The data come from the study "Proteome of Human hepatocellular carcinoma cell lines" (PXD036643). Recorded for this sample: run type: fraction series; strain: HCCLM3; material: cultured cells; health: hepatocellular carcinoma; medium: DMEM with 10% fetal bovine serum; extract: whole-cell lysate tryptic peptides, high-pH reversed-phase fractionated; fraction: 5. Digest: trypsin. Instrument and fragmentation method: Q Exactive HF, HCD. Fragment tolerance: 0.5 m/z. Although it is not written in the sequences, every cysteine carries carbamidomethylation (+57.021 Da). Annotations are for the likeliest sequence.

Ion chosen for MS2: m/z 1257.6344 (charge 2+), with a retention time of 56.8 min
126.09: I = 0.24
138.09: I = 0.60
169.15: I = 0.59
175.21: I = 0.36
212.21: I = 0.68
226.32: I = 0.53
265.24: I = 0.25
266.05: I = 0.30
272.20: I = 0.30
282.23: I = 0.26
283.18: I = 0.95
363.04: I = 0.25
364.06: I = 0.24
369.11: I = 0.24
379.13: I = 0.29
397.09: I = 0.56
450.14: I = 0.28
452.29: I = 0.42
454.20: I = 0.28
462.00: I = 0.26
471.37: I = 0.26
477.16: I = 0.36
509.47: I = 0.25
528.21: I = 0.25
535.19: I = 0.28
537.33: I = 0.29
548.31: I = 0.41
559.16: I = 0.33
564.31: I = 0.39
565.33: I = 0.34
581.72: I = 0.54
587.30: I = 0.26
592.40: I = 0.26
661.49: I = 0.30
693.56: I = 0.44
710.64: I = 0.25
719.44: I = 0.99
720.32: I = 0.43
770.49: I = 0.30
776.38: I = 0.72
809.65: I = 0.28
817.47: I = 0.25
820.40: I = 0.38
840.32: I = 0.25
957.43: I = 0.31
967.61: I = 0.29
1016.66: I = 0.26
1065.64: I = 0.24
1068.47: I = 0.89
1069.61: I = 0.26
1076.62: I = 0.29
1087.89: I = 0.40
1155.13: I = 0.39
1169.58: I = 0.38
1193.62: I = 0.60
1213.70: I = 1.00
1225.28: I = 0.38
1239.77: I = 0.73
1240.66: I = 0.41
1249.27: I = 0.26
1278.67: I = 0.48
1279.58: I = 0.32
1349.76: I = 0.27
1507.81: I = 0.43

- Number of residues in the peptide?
  The peptide has 24 residues.

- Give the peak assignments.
  - y1+ +R, 175.21
- y2+ +P, 272.20
- y4+ +LY, 548.31
- y6+ +GN, 719.44
- y9+ +PHD, 1068.47
- y11+ +PI, 1278.67
- y12+ +A, 1349.76
- y14+ +AS, 1507.81
- b2+ +NP, 212.21
- b3+ +A, 283.18
- b4+ +N, 397.09
- y7-NH3+, 817.47
- b3-H2O+, 265.24
- b4-H2O+, 379.13
- b5-NH3+, 477.16
- a4+, 369.11
- a6+, 537.33
- y6+ isotope, 720.32
- y9+ isotope, 1069.61
- y11+ isotope, 1279.58

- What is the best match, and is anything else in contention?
  NPANPAILSEASAPIPHDGNLYPR (99%)

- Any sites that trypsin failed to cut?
  The peptide contains none.